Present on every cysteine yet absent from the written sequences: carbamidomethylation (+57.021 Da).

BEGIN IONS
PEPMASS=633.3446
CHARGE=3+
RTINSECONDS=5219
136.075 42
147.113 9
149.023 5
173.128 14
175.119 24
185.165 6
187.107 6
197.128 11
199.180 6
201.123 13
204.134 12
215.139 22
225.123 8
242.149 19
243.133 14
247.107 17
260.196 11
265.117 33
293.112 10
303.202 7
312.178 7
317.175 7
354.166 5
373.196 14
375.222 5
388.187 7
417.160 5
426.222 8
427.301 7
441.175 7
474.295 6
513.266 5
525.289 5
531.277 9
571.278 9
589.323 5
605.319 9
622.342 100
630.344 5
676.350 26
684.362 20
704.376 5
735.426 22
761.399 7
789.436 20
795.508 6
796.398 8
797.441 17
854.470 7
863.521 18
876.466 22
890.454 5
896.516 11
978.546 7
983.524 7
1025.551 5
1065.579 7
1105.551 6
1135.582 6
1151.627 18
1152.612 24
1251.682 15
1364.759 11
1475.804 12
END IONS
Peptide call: EYLQLVSSDKLPVNHR (confidence 0.99)
PTMs: none | Mass error: +3.3 ppm | Neutral mass: 1897.012 Da | Residues whose order the peaks leave open: E1-Y2, L3-Q4
Identified fragments:
  136.075 imm. Y
  175.119 y1
  187.107 internal VS
  197.128 internal PV
  242.149 internal LQ
  265.117 a2
  293.112 b2
  312.178 y2
  388.187 b3-H2O
  426.222 y3
  525.289 y4
  605.319 y5-NH3
  622.342 y5
  735.426 y6
  863.521 y7
  978.546 y8
  1065.579 y9
  1135.582 y10-NH3
  1152.612 y10
  1251.682 y11
  1364.759 y12
  1475.804 y13-NH3

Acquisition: Species of origin: Schistosoma mansoni. Proteolysis was carried out with trypsin.